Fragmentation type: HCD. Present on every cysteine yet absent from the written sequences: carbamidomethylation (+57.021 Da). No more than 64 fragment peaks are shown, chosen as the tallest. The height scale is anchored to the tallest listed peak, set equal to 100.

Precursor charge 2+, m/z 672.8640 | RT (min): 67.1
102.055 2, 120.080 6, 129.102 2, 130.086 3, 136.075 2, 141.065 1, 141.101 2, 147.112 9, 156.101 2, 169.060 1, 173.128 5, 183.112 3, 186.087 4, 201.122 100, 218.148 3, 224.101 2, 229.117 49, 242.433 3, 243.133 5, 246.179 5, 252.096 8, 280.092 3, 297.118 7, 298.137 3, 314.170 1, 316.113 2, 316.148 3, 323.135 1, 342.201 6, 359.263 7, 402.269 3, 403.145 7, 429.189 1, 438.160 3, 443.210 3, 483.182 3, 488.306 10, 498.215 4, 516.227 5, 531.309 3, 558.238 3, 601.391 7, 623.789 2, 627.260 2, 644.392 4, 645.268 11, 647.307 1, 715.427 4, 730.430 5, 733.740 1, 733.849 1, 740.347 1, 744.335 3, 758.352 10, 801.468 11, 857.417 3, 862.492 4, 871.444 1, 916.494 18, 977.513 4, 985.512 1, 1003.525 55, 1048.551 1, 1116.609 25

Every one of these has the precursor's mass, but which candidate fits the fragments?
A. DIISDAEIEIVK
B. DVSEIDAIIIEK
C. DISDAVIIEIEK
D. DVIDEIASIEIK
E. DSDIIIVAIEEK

Answer: A

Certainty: 0.99
Interpreted peaks:
147.112: y1
246.179: y2
359.263: y3
488.306: y4
601.391: y5
730.430: y6
801.468: y7
916.494: y8
1003.525: y9
1116.609: y10
229.117: b2
342.201: b3
744.335: b7
857.417: b8
129.102: y1-H2O
130.086: y1-NH3
985.512: y9-H2O
201.122: a2
243.133: internal EI
298.137: internal ISD-H2O
314.170: internal AEI
316.113: internal DAE
316.148: internal ISD
403.145: internal SDAE
443.210: internal AEIE
102.055: imm E